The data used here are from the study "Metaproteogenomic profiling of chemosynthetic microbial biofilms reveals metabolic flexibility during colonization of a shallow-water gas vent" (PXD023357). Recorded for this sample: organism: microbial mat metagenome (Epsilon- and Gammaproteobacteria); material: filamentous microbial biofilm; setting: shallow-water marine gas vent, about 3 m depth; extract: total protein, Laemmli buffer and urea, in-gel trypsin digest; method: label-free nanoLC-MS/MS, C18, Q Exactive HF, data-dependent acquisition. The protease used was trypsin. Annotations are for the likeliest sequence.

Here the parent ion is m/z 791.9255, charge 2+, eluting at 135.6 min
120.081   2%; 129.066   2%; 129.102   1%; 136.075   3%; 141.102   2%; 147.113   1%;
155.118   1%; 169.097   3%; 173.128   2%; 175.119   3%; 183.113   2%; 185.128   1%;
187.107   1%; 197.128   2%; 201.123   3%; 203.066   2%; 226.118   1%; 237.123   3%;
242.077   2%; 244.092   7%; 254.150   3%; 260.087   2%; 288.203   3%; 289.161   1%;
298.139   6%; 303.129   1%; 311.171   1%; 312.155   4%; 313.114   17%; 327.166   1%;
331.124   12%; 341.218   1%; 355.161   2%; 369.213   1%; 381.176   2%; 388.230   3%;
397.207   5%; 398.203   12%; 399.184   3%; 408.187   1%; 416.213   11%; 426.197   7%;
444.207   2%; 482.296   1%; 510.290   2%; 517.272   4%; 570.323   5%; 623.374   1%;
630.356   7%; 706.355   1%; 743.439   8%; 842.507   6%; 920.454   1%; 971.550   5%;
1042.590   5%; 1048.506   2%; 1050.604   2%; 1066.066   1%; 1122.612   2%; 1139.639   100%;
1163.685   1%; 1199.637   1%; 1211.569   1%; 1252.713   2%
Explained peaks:
175.119  y(1)
289.161  y(2)
388.230  y(3)
517.272  y(4)
630.356  y(5)
743.439  y(6)
842.507  y(7)
971.550  y(8)
1042.590  y(9)
1139.639  y(10)
570.323  y(10)++
1252.713  y(11)
129.066  b(2)
244.092  b(3)
331.124  b(4)
444.207  b(5)
1122.612  y(10)-NH3
313.114  b(4)-H2O
426.197  b(5)-H2O
303.129  a(4)
416.213  a(5)
141.102  int PA-CO
169.097  int PA
173.128  int SI-CO
183.113  int SI-H2O
201.123  int SI
203.066  int DS
242.077  int GDS-H2O
260.087  int GDS
298.139  int PAE
369.213  int SIPA
397.207  int PAEV
510.290  int PAEVI
623.374  int PAEVIL
Leading candidate: AGDSIPAEVILEVNR
Confidence in the match: high
Mass error: +0.1 ppm
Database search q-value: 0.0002
Residues the ladder does not order: A1-G2
Probably mixed in: GSVAAIRPVAQLYGADVMATDLR/3 at m/z 792.09, with y(2) 288.203, y(6) 706.355, y(8) 920.454, y(10) 1048.506, b(11) 1050.604, b(12) 1163.685, y(11) 1211.569